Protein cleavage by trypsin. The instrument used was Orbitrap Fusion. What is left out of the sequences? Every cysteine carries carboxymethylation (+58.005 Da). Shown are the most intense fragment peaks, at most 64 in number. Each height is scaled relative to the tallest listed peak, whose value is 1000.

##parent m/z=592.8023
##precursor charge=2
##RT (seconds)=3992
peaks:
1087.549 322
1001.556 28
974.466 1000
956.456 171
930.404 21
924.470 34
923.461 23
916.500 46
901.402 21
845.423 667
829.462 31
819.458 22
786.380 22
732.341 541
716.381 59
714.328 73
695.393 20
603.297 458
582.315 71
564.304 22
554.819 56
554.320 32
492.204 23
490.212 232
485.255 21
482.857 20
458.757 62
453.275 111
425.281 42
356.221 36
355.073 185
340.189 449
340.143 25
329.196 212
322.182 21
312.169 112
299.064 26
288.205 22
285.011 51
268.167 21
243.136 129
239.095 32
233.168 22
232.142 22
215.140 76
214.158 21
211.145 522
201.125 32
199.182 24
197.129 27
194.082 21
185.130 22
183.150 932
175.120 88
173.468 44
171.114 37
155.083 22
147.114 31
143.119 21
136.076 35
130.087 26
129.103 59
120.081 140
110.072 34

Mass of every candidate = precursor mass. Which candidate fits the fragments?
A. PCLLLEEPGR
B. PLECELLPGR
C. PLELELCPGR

C
Looking at matched b and y ions, we get 4 for A, 8 for B and 13 for C.

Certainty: 99%
Annotated peaks: 155.08: PG internal, 175.12: y1, 183.15: a2, 211.15: b2, 215.14: LE-28 internal, 232.14: y2, 243.14: LE internal, 312.17: y3-17, 322.18: b3-18, 329.20: y3, 340.19: b3, 356.22: LEL internal, 425.28: a4, 453.28: b4, 490.21: y4, 554.32: a5, 564.30: b5-18, 582.32: b5, 603.30: y5, 714.33: y6-18, 732.34: y6, 845.42: y7, 956.46: y8-18, 974.47: y8, 1087.55: y9